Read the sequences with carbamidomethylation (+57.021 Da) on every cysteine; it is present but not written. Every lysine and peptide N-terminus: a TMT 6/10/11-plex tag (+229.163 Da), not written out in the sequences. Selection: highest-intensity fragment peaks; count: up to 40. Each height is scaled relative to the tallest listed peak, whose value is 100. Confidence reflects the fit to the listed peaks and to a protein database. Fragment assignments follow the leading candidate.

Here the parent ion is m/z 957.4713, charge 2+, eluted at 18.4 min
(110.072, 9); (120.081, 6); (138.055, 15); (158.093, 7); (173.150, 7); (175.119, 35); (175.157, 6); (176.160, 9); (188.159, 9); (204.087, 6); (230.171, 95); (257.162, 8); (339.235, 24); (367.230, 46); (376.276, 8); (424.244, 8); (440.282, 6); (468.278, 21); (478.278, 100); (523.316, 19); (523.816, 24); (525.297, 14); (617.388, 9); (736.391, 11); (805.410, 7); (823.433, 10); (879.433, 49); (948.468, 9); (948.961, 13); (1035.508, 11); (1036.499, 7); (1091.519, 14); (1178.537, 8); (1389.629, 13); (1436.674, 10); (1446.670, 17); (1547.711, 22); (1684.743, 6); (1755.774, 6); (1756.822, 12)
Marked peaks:
175.119  y1
478.278  y4
879.433  y8
1091.519  y10
1178.537  y11
1389.629  y13
1446.670  y14
1547.711  y15
367.230  b1
468.278  b2
525.297  b3
736.391  b5
823.433  b6
1035.508  b8
1436.674  b12
158.093  y1-NH3
257.162  y2-NH3
805.410  b6-H2O
339.235  a1
440.282  a2
948.468  prec-H2O++
948.961  prec-NH3++
110.072  imm(H)
120.081  imm(F)
230.171  cleaved tag
Leading candidate: HTGPNSPDTANDGFVR (prob. 99%)
PTMs: only the fixed ones
Precursor error: +2.6 ppm
Bond coverage: 8 of 15
Stretches of unproven order: P4-N5, P7-D8, T9-D12, G13-V15

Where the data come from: The biological source of the sample is Homo sapiens. Sample details: run type: fraction series; material: synovial tissue; mixed groups: rheumatoid arthritis pools and osteoarthritis pools; extract: high pH reversed-phase peptide fraction. The proteins had been digested by trypsin. Measured on Q Exactive (HCD).